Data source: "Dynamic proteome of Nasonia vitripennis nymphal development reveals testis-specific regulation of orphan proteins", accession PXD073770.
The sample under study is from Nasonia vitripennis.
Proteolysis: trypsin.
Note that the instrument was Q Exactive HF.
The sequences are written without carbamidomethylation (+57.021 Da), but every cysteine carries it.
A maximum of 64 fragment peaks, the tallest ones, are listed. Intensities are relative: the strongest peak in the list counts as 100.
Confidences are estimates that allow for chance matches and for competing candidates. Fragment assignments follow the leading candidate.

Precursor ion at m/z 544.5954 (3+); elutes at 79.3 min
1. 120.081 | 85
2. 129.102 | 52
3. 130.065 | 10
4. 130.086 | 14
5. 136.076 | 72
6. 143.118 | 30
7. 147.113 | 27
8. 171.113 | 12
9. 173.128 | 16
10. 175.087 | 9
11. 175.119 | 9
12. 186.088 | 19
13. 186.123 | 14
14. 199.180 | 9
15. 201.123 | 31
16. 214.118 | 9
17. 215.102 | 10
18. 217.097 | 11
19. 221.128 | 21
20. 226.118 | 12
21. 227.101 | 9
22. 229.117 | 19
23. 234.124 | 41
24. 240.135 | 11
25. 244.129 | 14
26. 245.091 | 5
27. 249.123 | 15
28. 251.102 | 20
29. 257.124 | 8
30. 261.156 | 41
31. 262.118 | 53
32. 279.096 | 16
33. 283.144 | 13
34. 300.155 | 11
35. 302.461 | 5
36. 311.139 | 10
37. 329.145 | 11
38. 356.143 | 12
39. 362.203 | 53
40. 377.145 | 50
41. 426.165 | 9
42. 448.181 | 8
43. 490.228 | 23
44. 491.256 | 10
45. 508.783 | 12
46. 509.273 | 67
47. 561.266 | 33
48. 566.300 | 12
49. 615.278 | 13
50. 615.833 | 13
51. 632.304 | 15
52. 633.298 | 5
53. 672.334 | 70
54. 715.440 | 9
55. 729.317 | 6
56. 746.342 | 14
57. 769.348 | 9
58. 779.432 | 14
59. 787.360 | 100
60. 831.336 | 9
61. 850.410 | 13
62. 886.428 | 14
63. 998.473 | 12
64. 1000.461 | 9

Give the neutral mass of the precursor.
(m/z − 1.00728) × 3 = 1630.764 Da.

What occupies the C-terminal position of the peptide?
K, lysine.

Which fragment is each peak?
147.113 (y1), 261.156 (y2), 362.203 (y3), 509.273 (y4), 672.334 (y5), 787.360 (y6), 886.428 (y7), 262.118 (b2), 377.145 (b3), 490.228 (b4), 561.266 (b5), 632.304 (b6), 746.342 (b7), 129.102 (y1-18), 130.086 (y1-17), 244.129 (y2-17), 491.256 (y4-18), 769.348 (y6-18), 245.091 (b2-17), 615.278 (b6-17), 729.317 (b7-17), 234.124 (a2), 186.088 (int. AN), 186.123 (int. NV-28), 201.123 (int. DI-28), 214.118 (int. NV), 215.102 (int. VD), 221.128 (int. FT-28), 229.117 (int. DI), 249.123 (int. FT), 251.102 (int. DY-28), 257.124 (int. AAN), 279.096 (int. DY), 283.144 (int. YF-28), 300.155 (int. DIA), 311.139 (int. YF), 329.145 (int. NVD), 426.165 (int. DYF), 120.081 (immonium F), 136.076 (immonium Y)

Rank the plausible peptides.
NFDIAANVDYFTNK
Assignment confidence: confident
Runners-up: none found

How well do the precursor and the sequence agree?
The calculated m/z equals 544.5949; accordingly, the error equals +1.0 ppm.

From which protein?
Uncharacterized protein (100118531, A0A7M6UVR8), residues 63 to 76 (shared; other genes: 1).

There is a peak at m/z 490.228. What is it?
Peak at m/z 490.228, assigned b4: the first 4 residues (NFDI), charge 1+.